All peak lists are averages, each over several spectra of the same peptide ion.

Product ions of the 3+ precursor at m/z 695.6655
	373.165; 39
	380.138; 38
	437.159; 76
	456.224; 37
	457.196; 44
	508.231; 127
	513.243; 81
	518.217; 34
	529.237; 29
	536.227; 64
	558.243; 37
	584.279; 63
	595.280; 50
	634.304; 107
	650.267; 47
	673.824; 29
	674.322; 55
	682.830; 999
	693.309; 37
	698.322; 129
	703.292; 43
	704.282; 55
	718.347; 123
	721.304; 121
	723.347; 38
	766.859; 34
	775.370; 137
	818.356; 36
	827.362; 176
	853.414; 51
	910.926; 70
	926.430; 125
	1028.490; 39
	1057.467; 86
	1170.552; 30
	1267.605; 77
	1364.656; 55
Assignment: YTDGVNAPPLMVENAGHSGR [firm, 99%]
Elemental formula: C88H137N27O30S
Calculated mass: 2083.9745 Da
Backbone bonds with an ion: 15 of 19
Peak identities:
	373.165; 39 <internal-TDGV>
	380.138; 38 <b3>
	437.159; 76 <b4>
	456.224; 37 <y4>
	457.196; 44 <?>
	508.231; 127 <a5>
	513.243; 81 <y5>
	518.217; 34 <b5-H2O>
	529.237; 29 <y10++>
	536.227; 64 <b5>
	558.243; 37 <?>
	584.279; 63 <y6>
	595.280; 50 <?>
	634.304; 107 <y12++>
	650.267; 47 <b6>
	673.824; 29 <y13-H2O++>
	674.322; 55 <y13-NH3++>
	682.830; 999 <y13++>
	693.309; 37 <a7>
	698.322; 129 <y7>
	703.292; 43 <b7-H2O>
	704.282; 55 <b7-NH3>
	718.347; 123 <y14++>
	721.304; 121 <b7>
	723.347; 38 <?>
	766.859; 34 <y15-NH3++>
	775.370; 137 <y15++>
	818.356; 36 <b8>
	827.362; 176 <y8>
	853.414; 51 <y17++>
	910.926; 70 <y18++>
	926.430; 125 <y9>
	1028.490; 39 <b10>
	1057.467; 86 <y10>
	1170.552; 30 <y11>
	1267.605; 77 <y12>
	1364.656; 55 <y13>

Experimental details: The biological material was derived from Zea mays. Fragmentation used: CID.